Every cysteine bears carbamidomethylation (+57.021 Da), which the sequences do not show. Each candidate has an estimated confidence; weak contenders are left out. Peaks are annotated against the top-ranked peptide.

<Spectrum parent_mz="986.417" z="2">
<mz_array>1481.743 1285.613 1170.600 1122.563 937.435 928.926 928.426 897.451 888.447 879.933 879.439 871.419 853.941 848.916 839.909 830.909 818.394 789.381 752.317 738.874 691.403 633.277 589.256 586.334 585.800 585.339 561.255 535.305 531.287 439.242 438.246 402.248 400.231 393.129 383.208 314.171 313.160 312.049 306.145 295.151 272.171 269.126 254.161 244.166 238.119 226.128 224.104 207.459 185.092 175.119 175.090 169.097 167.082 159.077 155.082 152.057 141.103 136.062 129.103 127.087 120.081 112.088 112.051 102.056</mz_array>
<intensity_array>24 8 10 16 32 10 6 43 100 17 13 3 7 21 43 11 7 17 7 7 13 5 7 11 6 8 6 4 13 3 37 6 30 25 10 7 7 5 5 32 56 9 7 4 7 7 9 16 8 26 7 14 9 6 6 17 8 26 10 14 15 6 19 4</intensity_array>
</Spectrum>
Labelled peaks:
937.435  parent-H3PO4^2
400.231  y4
175.119  y1
393.129  b3-H3PO4
1481.743  y14
1122.563  y11
586.334  y6
383.208  y4-NH3
1285.613  y12
853.941  y16-H3PO4^2
752.317  b6-H3PO4
226.128  b2-H3PO4
589.256  b5-H3PO4
112.088  imm. R-NH3
Proposed peptide: S(+79.97)RS(+79.97)PVYGTSYQSVPAGR (99%)
Mods: phosphorylation on S1 and phosphorylation on S3
Cleavages seen: 6 of 16
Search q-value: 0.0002
From protein: DUF7892 domain-containing protein (NCU09807, Q7SDJ4)
Protein positions: 1244-1260
Residues the ladder does not order: S1-S3, P4-V5, G7-Q11, S12-V13, P14-G16

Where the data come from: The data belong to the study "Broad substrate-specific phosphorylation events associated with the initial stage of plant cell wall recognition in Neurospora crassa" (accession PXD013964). Biological source: Neurospora crassa. The digest was prepared with trypsin. Instrument | Q Exactive.